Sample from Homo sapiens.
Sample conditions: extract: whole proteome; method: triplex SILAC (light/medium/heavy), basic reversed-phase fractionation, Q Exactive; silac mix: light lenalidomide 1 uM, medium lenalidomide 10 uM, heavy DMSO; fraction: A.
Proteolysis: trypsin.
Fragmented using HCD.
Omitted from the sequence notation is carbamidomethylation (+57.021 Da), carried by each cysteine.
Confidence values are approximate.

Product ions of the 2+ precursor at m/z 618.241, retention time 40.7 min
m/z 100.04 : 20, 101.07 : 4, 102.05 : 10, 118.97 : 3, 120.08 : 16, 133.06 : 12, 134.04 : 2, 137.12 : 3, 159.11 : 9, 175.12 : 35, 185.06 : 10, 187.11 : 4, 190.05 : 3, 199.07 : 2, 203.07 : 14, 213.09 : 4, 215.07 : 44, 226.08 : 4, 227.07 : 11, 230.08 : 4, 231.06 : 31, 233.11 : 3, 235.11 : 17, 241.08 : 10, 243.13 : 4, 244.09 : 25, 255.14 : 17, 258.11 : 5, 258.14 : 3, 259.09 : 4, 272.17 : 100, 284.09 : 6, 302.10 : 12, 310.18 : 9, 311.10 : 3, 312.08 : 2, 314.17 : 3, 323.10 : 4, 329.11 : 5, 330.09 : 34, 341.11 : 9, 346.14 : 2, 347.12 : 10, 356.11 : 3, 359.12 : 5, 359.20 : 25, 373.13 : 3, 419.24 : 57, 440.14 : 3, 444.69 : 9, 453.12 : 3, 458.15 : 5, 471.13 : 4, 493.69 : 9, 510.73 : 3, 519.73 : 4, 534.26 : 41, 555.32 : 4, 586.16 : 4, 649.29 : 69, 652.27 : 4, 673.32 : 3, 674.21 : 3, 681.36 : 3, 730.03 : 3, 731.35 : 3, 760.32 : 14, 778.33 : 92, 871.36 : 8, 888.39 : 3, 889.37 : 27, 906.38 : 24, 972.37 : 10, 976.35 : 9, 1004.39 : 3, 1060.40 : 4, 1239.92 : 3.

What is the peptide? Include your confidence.
[Acetyl]-GDDQEDDFPR
How sure: confident, 99%
Could also be: none

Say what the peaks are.
m/z 175.12: y1
m/z 272.17: y2
m/z 419.24: y3
m/z 534.26: y4
m/z 649.29: y5
m/z 778.33: y6
m/z 906.38: y7
m/z 100.04: b1
m/z 215.07: b2
m/z 330.09: b3
m/z 458.15: b4
m/z 255.14: y2-NH3
m/z 760.32: y6-H2O
m/z 889.37: y7-NH3
m/z 444.69: y7-H2O++
m/z 1004.39: y8-NH3
m/z 312.08: b3-H2O
m/z 440.14: b4-H2O
m/z 302.10: a3
m/z 203.07: int DD-CO
m/z 231.06: int DD
m/z 244.09: int DQ
m/z 258.11: int QE
m/z 359.12: int DDQ
m/z 373.13: int DQE
m/z 101.07: Q immonium
m/z 102.05: E immonium
m/z 120.08: F immonium